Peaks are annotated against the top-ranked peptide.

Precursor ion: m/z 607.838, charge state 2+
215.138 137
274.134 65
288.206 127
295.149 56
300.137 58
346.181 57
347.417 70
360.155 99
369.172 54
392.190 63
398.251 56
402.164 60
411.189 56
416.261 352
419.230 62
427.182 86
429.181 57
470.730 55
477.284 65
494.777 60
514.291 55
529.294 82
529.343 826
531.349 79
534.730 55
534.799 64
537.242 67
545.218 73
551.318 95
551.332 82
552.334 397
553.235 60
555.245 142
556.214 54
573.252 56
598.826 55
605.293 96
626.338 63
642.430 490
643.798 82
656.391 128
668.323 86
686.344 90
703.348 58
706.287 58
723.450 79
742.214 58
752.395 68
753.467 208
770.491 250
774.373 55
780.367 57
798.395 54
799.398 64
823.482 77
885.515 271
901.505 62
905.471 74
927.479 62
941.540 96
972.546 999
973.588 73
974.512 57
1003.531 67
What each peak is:
y2 +IR: 288.206
y3 +Q: 416.261
y4 +L: 529.343
y5 +L: 642.430
y6 +Q: 770.491
y7 +D: 885.515
y8 +S: 972.546
b5: 573.252
b6 +L: 686.344
b8 +LQ: 927.479
y3-H2O: 398.251
y6-NH3: 753.467
y9-NH3++: 534.799
b4-H2O: 427.182
b5-H2O: 555.245
b6-H2O: 668.323
a2: 215.138
Interpretation: EISDQLLQIR
Certainty: 99%
Modified residues: none; Bonds covered: 7 of 9; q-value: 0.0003; From protein: Transportin-3 (TNPO3, Q9Y5L0); Location: 45-54; Taxon: Homo sapiens; Cleavage: one end was not made by the enzyme

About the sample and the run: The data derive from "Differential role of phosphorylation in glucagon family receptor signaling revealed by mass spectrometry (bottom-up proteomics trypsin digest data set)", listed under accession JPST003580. Origin (species): Homo sapiens. Conditions of this sample: strain: FreeStyle 293-F; material: cells; treatment: vehicle (DMSO); time: 10 min. Peptides were generated by digestion with trypsin.